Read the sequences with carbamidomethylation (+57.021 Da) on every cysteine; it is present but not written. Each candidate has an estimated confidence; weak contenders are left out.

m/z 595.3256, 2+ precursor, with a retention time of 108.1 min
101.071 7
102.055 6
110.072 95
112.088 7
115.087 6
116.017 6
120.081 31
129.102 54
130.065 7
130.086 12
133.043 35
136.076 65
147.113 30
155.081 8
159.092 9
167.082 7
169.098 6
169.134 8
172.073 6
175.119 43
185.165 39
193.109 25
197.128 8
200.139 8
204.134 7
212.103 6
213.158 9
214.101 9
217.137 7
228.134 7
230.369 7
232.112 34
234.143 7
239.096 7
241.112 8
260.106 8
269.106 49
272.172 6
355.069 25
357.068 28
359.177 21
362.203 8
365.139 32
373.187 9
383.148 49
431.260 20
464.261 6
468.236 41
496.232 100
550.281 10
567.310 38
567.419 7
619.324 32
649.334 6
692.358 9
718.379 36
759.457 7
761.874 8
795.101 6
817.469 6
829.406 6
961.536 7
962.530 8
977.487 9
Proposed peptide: VICVVGMGGLGK
Confidence: tentative, 50%
Runners-up: VLCVVGMGGLGK - tentative, 50%
The sequence fits with Ile and with Leu.
Measured neutral mass: 1188.637 Da
Peak labels (best match): y1-H2O = 129.102, y1-NH3 = 130.086, Imm-C(cam) = 133.043, y1 = 147.113, a2 = 185.165, y2 = 204.134, b2 = 213.158, b3 = 373.187, y5 = 431.260, y7 = 619.324, y8 = 718.379, y9 = 817.469, y10 = 977.487

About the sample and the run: Protein cleavage by trypsin. Instrument used: Q Exactive.